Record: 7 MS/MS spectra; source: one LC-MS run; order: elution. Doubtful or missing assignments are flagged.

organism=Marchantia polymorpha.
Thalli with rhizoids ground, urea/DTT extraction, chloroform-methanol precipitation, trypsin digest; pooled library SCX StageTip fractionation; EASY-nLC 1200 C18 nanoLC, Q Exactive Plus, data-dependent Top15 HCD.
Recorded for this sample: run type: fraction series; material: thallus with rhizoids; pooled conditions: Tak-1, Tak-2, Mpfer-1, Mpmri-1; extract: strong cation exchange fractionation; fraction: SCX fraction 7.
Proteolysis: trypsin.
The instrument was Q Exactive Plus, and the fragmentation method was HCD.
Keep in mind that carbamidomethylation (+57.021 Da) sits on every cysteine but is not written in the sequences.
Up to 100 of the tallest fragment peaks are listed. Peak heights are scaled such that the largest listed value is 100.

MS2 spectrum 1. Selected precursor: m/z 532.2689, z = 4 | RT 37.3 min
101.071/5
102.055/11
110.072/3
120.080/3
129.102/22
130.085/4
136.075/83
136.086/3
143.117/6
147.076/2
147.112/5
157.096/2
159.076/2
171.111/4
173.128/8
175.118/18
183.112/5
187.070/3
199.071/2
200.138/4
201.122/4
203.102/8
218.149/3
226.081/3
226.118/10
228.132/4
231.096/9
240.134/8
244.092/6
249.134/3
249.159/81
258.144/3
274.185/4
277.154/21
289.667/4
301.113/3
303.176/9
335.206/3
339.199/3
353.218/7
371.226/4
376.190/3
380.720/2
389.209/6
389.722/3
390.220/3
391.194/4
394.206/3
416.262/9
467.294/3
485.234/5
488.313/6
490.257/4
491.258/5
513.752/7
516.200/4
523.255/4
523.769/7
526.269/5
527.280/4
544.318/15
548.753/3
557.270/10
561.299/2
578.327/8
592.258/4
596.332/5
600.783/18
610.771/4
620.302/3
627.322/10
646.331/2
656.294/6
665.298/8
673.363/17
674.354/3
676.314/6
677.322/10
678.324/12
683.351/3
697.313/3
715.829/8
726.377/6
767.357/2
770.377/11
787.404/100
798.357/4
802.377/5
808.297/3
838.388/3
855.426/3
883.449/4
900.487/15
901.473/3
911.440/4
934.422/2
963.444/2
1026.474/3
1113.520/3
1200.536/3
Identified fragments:
101.071 → imm Q
102.055 → a1
110.072 → imm H
129.102 → y1-H2O
130.085 → y1-NH3
147.112 → y1
200.138 → y2-H2O
201.122 → y2-NH3
218.149 → y2
240.134 → b2-H2O
258.144 → b2
289.667 → b5-H2O^2+
301.113 → GNE internal
339.199 → b6-H2O^2+
353.218 → b3-H2O
371.226 → b3
389.209 → y4
389.722 → b7-H2O^2+
390.220 → b7-NH3^2+
467.294 → KLPQ internal
485.234 → y9^2+
513.752 → y10^2+
526.269 → y5
548.753 → y11-NH3^2+
557.270 → y11^2+
578.327 → b5-H2O
592.258 → y12-NH3^2+
596.332 → b5
600.783 → y12^2+
627.322 → y6
656.294 → y13-H2O^2+
665.298 → y13^2+
715.829 → y14^2+
726.377 → y7
838.388 → y8-NH3
855.426 → y8
1026.474 → y10
1113.520 → y11
1200.536 → y12
Possible sequences: {"EKLPQVTESSGNEVTHGNAK via the M+1 peak": 0.99}
Mods: none
Formula: C88H145N27O34
Backbone bonds with an ion: 16 of 19
Observed mass: 2125.046 Da (M+1 peak)

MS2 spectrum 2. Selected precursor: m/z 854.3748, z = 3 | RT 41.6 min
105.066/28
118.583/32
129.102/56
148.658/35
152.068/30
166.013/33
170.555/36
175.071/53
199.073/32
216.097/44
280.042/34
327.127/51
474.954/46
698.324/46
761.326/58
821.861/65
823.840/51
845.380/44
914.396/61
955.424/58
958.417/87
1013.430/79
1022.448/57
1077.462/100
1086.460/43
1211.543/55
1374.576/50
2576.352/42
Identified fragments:
175.071 → b2
216.097 → SQ internal
698.324 → y6
955.424 → y8
958.417 → y16^2+
1013.430 → y17-H2O^2+
1022.448 → y17^2+
1077.462 → y18-H2O^2+
1086.460 → y18^2+
1211.543 → y10
Possible sequences: {"SSSQQQSSTQ[+0.9840]HYQQQESMGFTR": 0.40, "SSSQQQ[+0.9840]SSTQHYQQQESMGFTR": 0.25, "SSSQQQSSTQHYQQQESMGFTR via the M+1 peak": 0.15}
The 1 Da shift has two readings: isotope or deamidation.
Observed mass: 2560.103 Da

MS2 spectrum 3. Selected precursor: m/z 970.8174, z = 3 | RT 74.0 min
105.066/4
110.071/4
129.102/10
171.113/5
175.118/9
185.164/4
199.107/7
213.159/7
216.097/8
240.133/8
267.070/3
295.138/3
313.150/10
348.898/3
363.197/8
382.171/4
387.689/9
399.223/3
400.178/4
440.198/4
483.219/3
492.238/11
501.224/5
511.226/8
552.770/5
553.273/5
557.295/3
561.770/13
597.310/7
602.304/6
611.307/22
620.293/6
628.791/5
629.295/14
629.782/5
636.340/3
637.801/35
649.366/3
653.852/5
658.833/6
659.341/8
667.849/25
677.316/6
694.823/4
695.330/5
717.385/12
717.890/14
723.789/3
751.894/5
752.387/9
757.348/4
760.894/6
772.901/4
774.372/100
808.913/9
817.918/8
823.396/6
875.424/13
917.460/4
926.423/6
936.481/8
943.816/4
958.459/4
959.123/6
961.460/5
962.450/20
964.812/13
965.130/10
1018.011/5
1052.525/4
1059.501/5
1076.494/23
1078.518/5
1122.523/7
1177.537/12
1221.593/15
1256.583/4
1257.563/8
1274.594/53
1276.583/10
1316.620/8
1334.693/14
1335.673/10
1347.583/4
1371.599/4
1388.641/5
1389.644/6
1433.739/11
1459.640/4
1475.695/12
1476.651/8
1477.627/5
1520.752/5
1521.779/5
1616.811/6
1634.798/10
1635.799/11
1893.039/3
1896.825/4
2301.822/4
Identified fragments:
110.071 → imm H
171.113 → AV internal
175.118 → y1
185.164 → VL-CO internal
199.107 → PT internal
213.159 → VL internal
216.097 → TN internal
240.133 → b2-H2O
295.138 → NPT-H2O internal
313.150 → NPT internal
363.197 → y3
387.689 → y7^2+
399.223 → IADV internal
400.178 → SNPT internal
492.238 → y4
552.770 → b10-H2O^2+
553.273 → b10-H2O^2+ iso1
557.295 → b5
561.770 → b10^2+
602.304 → b11-H2O^2+
611.307 → b11^2+
620.293 → y5
628.791 → y12-H2O^2+
629.295 → y12-NH3^2+
637.801 → y12^2+
658.833 → b12-H2O^2+
659.341 → b12-NH3^2+
667.849 → b12^2+
677.316 → y6
694.823 → y13^2+
695.330 → y13^2+ iso1
717.385 → b13^2+
717.890 → b13^2+ iso1
751.894 → b14-H2O^2+
752.387 → b14-NH3^2+
757.348 → y7-NH3
760.894 → b14^2+
774.372 → y7
808.913 → b15-H2O^2+
817.918 → b15^2+
823.396 → b7
875.424 → y8
936.481 → b8
962.450 → y9
1059.501 → b20-NH3^2+
1076.494 → y10
1122.523 → b10
1177.537 → y11
1221.593 → b11
1256.583 → y12-H2O
1257.563 → y12-NH3
1274.594 → y12
1334.693 → b12
1371.599 → y13-NH3
1388.641 → y13
1389.644 → y13 iso1
1433.739 → b13
1616.811 → b15-H2O
Possible sequences: {"EKEAVEHIADVLVSNPTNSTPGQESTR via the M+2 peak": 0.95}
Mods: none
Formula: C121H198N36O47
Backbone bonds with an ion: 19 of 26
Observed mass: 2909.430 Da (M+2 peak)

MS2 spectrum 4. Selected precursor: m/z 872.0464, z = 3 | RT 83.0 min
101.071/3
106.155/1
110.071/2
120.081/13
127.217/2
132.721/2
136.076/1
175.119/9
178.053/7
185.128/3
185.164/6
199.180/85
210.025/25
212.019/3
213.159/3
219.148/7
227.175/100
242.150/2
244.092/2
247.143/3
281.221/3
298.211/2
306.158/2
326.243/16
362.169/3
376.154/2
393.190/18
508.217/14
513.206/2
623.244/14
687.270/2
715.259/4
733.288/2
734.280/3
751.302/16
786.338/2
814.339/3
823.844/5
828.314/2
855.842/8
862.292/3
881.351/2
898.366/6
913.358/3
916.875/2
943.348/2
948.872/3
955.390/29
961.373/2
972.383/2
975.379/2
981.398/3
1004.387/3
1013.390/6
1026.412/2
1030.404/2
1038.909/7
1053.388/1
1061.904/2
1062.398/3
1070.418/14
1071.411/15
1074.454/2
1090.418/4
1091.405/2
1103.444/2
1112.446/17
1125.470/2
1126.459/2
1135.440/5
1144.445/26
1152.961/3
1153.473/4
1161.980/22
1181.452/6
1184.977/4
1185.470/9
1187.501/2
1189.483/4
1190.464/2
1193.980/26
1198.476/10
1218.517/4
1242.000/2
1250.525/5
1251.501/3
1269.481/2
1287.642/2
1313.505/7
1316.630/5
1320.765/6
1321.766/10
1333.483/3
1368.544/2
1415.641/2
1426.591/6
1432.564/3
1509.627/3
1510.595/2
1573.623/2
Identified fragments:
101.071 → imm Q
110.071 → imm H
120.081 → imm F
175.119 → y1
185.164 → LV-CO internal
199.180 → a2
213.159 → LV internal
219.148 → VF-CO internal
227.175 → b2
244.092 → DQ internal
247.143 → VF internal
306.158 → y2
326.243 → b3
362.169 → VFD internal
376.154 → y6^2+
393.190 → y3
508.217 → y4
623.244 → y5
733.288 → y6-H2O
734.280 → y6-NH3
751.302 → y6
823.844 → y14-CH4SO^2+
855.842 → y14^2+
881.351 → y7-NH3
898.366 → y7
913.358 → y15^2+
916.875 → y16-CH4SO^2+
948.872 → y16^2+
955.390 → y8
981.398 → y17-CH4SO^2+
1004.387 → y17-H2O^2+
1013.390 → y17^2+
1053.388 → y9-NH3
1061.904 → y18-H2O^2+
1062.398 → y18-NH3^2+
1070.418 → y9
1112.446 → y19-CH4SO^2+
1135.440 → y19-H2O^2+
1144.445 → y19^2+
1161.980 → y20-CH4SO^2+
1181.452 → y10-NH3
1184.977 → y20-H2O^2+
1185.470 → y20-NH3^2+
1193.980 → y20^2+
1198.476 → y10
1218.517 → y21-CH4SO^2+
1242.000 → y21-NH3^2+
1250.525 → y21^2+
1313.505 → y11
1415.641 → b12
1426.591 → y12
1509.627 → y13-CH4SO
1573.623 → y13
Possible sequences: {"ILVFDEADHM[+15.9949]LDQDGFQDDSMR via the M+1 peak": 0.98}
Mods: oxidation on M10
Formula: C110H165N29O41S2
Backbone bonds with an ion: 20 of 21
Observed mass: 2613.117 Da (M+1 peak)

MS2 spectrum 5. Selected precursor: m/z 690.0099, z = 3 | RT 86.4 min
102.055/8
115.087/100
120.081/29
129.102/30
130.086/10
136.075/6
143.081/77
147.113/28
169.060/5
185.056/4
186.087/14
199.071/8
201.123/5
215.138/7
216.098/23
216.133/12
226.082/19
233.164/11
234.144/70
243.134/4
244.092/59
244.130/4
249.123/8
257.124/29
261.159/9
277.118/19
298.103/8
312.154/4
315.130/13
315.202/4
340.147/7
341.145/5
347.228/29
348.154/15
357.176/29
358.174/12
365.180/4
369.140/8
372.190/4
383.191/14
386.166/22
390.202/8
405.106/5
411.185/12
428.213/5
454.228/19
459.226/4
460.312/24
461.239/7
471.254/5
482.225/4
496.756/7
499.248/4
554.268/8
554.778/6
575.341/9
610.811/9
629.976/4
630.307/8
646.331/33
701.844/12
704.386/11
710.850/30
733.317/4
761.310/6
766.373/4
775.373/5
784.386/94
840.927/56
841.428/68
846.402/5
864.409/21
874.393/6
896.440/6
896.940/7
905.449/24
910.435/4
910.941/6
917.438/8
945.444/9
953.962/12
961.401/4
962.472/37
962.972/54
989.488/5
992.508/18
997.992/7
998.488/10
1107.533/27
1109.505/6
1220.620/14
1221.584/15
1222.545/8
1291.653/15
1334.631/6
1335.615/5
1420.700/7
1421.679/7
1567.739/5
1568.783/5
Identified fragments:
102.055 → imm E
115.087 → a2
120.081 → imm F
129.102 → y1-H2O
130.086 → y1-NH3
143.081 → b2
147.113 → y1
186.087 → AN internal
201.123 → LS internal
215.138 → EL-CO internal
216.098 → NE-CO internal
216.133 → y2-H2O
226.082 → NE-H2O internal
233.164 → LF-CO internal
234.144 → y2
243.134 → EL internal
244.092 → NE internal
244.130 → DK internal
249.123 → FE-CO internal
257.124 → b3
261.159 → LF internal
277.118 → FE internal
315.130 → ANE internal
347.228 → y3
348.154 → FEA internal
357.176 → NEL internal
358.174 → a4
369.140 → b4-NH3
372.190 → ELF-H2O internal
386.166 → b4
390.202 → ELF internal
405.106 → CED internal
428.213 → ANEL internal
460.312 → y4
461.239 → LFEA internal
471.254 → a5
482.225 → b5-NH3
496.756 → y8^2+
499.248 → b5
554.268 → y9^2+
575.341 → y5
610.811 → y10^2+
701.844 → y12-H2O^2+
704.386 → y6
710.850 → y12^2+
784.386 → y13^2+
840.927 → y14^2+
841.428 → y14^2+ iso1
846.402 → b8
864.409 → y7
896.440 → y15-H2O^2+
896.940 → y15-NH3^2+
905.449 → y15^2+
953.962 → y16-NH3^2+
962.472 → y16^2+
962.972 → y16^2+ iso1
992.508 → y8
997.992 → y17^2+
998.488 → y17^2+ iso1
1107.533 → y9
1220.620 → y10
1291.653 → y11
1420.700 → y12
Possible sequences: {"AANELFEALDKCEDILSK via the M+2 peak": 0.99}
Mods: only the fixed ones
Formula: C89H144N22O32S
Backbone bonds with an ion: 17 of 17
Observed mass: 2067.008 Da (M+2 peak)

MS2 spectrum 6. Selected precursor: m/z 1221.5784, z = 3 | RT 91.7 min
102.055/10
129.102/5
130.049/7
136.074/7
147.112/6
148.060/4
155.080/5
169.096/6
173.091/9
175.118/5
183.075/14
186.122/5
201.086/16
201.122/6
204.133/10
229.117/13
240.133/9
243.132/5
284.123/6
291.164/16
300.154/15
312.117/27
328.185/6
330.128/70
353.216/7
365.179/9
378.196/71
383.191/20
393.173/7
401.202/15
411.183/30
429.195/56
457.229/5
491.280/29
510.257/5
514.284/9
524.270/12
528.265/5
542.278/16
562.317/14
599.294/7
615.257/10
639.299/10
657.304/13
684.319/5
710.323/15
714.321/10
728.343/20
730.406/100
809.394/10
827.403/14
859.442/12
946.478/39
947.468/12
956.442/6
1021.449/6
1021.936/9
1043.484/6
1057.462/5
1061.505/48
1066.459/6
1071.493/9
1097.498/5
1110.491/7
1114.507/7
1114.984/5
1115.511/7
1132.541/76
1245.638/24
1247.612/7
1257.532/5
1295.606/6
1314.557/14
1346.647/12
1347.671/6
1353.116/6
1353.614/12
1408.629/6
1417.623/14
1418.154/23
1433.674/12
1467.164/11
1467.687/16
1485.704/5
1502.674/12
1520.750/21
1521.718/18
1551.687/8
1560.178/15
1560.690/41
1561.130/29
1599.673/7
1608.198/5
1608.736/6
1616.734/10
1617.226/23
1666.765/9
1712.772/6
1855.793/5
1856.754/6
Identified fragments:
102.055 → a1
129.102 → y1-H2O
147.112 → y1
169.096 → PA internal
173.091 → a2
183.075 → b2-H2O
186.122 → y2-H2O
201.086 → b2
201.122 → VT internal
204.133 → y2
229.117 → EV internal
240.133 → PAA internal
291.164 → y3
300.154 → AEV internal
312.117 → b3-H2O
328.185 → VID internal
330.128 → b3
353.216 → PAAI internal
378.196 → y4
401.202 → a4
411.183 → b4-H2O
429.195 → b4
457.229 → EVID internal
491.280 → y5
514.284 → a5
524.270 → b5-H2O
542.278 → b5
562.317 → y6
639.299 → b6-H2O
657.304 → b6
710.323 → b7-H2O
728.343 → b7
730.406 → y8
809.394 → b8-H2O
827.403 → b8
859.442 → y9
946.478 → y10
956.442 → b9
1021.449 → b19^2+
1043.484 → y11-H2O
1061.505 → y11
1071.493 → b10
1114.507 → b21^2+
1115.511 → y23^2+
1132.541 → y12
1245.638 → y13
1295.606 → y26^2+
1353.116 → y27^2+
1353.614 → y27^2+ iso1
1408.629 → y28-H2O^2+
1467.164 → y29^2+
1520.750 → y16
1551.687 → y31-NH3^2+
1616.734 → y32^2+
1617.226 → y32^2+ iso1
Possible sequences: {"EAEVIDAVEDNFVTHADEGVSSTLADSEPAAISSGK via the M+2 peak": 0.95, "EAEVIDAVEDN[+0.9840]FVTHADEGVSSTLADSEPAAISSGK via the M+1 peak": 0.05}
The 1 Da shift has two readings: isotope or deamidation.
Mods: none
Formula: C154H242N40O63
Backbone bonds with an ion: 25 of 35
Observed mass: 3661.713 Da (M+2 peak)

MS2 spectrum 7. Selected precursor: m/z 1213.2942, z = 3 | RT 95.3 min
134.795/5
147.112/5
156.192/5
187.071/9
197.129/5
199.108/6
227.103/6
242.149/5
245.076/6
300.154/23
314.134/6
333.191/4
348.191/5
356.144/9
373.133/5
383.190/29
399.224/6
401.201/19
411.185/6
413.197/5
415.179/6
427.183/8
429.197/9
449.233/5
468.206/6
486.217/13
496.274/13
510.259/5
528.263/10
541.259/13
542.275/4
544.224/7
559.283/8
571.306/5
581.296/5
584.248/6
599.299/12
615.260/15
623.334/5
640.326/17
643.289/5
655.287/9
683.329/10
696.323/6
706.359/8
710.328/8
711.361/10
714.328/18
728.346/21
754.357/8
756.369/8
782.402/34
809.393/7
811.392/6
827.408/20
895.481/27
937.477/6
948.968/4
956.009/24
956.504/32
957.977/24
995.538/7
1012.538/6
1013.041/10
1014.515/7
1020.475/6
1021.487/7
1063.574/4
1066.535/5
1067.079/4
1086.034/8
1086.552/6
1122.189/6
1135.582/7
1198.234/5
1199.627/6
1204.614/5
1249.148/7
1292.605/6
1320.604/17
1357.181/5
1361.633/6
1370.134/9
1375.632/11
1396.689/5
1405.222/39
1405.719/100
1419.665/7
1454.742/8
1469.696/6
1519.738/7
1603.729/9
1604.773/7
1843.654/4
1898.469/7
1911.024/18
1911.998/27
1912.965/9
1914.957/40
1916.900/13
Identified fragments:
147.112 → y1
242.149 → VAA internal
300.154 → b3
314.134 → PTD internal
348.191 → y4
373.133 → ADEG internal
399.224 → GLEV internal
401.201 → a4
411.185 → b4-H2O
415.179 → DEGL internal
429.197 → b4
449.233 → y5
468.206 → b5-H2O
486.217 → b5
541.259 → PTDVQ internal
571.306 → a6
581.296 → b6-H2O
599.299 → b6
640.326 → PTDVQV internal
683.329 → y7
710.328 → b7-H2O
728.346 → b7
809.393 → b8-H2O
811.392 → y8
827.408 → b8
948.968 → y19-H2O^2+
957.977 → y19^2+
1014.515 → y20^2+
1066.535 → y11
1396.689 → y28-NH3^2+
1405.222 → y28^2+
1405.719 → y28^2+ iso1
1454.742 → y29^2+
1519.738 → b15-H2O
1914.957 → y19
Possible sequences: {"IADEGLEVPTDVQVAAIPTILDGHDAAIQSFTGSGK via the M+2 peak": 0.80, "IADEGLEVPTDVQ[+0.9840]VAAIPTILDGHDAAIQSFTGSGK via the M+1 peak": 0.10}
The 1 Da shift has two readings: isotope or deamidation.
Observed mass: 3636.861 Da (M+2 peak)